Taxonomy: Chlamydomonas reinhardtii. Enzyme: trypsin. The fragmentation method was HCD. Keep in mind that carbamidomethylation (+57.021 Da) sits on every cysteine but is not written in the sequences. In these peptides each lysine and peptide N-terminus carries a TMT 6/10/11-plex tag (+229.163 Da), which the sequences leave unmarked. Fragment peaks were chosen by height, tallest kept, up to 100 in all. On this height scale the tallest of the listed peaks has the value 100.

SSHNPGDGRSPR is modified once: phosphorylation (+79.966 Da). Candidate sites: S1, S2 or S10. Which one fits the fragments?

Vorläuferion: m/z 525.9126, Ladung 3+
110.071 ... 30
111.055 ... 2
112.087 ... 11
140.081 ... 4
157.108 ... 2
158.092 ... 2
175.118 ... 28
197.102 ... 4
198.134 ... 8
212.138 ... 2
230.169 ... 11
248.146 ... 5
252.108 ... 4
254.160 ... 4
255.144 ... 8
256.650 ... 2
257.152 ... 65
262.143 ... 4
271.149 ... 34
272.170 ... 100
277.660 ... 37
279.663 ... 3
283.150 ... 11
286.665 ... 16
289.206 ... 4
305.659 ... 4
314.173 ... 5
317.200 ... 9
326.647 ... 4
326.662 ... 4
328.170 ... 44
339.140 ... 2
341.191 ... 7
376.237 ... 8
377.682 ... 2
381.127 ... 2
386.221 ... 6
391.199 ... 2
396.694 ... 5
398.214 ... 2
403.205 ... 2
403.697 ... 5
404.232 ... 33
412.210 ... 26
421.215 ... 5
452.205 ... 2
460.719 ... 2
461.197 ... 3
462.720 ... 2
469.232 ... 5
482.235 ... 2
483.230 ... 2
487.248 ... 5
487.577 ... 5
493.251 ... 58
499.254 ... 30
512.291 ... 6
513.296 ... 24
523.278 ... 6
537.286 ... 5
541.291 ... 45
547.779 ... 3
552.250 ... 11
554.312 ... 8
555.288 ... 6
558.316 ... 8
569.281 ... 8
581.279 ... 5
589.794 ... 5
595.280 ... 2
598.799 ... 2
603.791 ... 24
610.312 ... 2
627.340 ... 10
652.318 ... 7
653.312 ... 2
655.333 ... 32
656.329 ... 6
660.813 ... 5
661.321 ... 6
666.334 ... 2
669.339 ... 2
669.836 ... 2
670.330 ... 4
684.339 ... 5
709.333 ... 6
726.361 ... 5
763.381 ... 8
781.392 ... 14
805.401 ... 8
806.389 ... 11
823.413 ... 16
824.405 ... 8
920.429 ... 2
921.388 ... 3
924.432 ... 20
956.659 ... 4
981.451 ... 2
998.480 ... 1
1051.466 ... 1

The modification lies on S10, hence SSHNPGDGRS[Phospho]PR. Checked against b3^2 at 271.149, b4^2 at 328.170 and b3 at 541.291: S10 fits, no fit for S2. S10 fits b3^2 at 271.149, b4^2 at 328.170 and b3 at 541.291; the alternative, S1, fails to.

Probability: 99%
Peak annotations: 175.12: y1, 272.17: y2, 326.65: y5^2, 921.39: y8, 461.20: y8^2, 317.20: b1, 404.23: b2, 541.29: b3, 271.15: b3^2, 655.33: b4, 328.17: b4^2, 924.43: b7, 462.72: b7^2, 981.45: b8, 569.28: b9^2, 157.11: y1-H2O, 158.09: y1-NH3, 254.16: y2-H2O, 255.14: y2-NH3, 341.19: y3-H3PO4, 554.31: y5-H3PO4, 277.66: y5-H3PO4^2, 669.34: y6-H3PO4, 726.36: y7-H3PO4, 823.41: y8-H3PO4, 412.21: y8-H3PO4^2, 469.23: y9-H3PO4^2, 581.28: y11-H3PO4^2, 386.22: b2-H2O, 523.28: b3-H2O, 262.14: b3-H2O^2, 396.69: b6-NH3^2, 603.79: b10-H3PO4^2, 652.32: b11-H3PO4^2, 289.21: a1, 376.24: a2, 513.30: a3, 627.34: a4, 493.25: parent-H3PO4^3, 252.11: int HN, 339.14: int SHN, 381.13: int GRS[Phospho], 483.23: int PGDGR, 110.07: immonium H, 112.09: immonium R-NH3, 230.17: intact tag